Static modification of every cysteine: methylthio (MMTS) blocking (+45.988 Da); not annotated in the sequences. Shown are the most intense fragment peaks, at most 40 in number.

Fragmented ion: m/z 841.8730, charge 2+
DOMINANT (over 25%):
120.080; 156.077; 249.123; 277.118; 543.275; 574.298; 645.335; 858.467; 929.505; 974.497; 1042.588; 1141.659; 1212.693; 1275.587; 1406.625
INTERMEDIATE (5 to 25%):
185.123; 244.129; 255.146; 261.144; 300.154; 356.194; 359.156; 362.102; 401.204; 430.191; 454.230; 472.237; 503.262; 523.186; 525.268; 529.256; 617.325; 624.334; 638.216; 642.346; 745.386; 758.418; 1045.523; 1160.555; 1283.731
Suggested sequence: FEMDDADTIAAFTVH - confident
Mods: none
Calculated mass: 1681.7294 Da
Matched intensity: 58%
Bonds covered: 12 of 14
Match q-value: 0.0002
Protein match: Oncosphere protein (HPBE_LOCUS290, A0A183F2E3)
Protein positions: 52-66
Protein's organism: Heligmosomoides polygyrus
Neutral mass: 1681.731 Da
Peak assignments:
y1 156.077
y2 255.146
y3 356.194
y4 503.262
y5 574.298
y6 645.335
y7 758.418
y9 974.497
y10 1045.523
y11 1160.555
y12 1275.587
y13 1406.625
b2 277.118
b4 523.186
b5 638.216
a2 249.123
internal-MDD 362.102
internal-ADTI 401.204
immonium F 120.080

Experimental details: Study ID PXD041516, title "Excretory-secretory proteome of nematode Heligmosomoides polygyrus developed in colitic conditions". Organism(s): Heligmosomoides polygyrus bakeri. L4 larvae collected 6 days post infection, cultured in vitro by sex; excretory-secretory proteins trypsin digested; LC-MS/MS on LTQ Orbitrap Elite (HCD); Mascot search against NCBInr Nematoda. Sample details: material: excretory-secretory products; time: L4 stage (6 days post infection). The digest was prepared with trypsin. The instrument was LTQ Orbitrap Elite.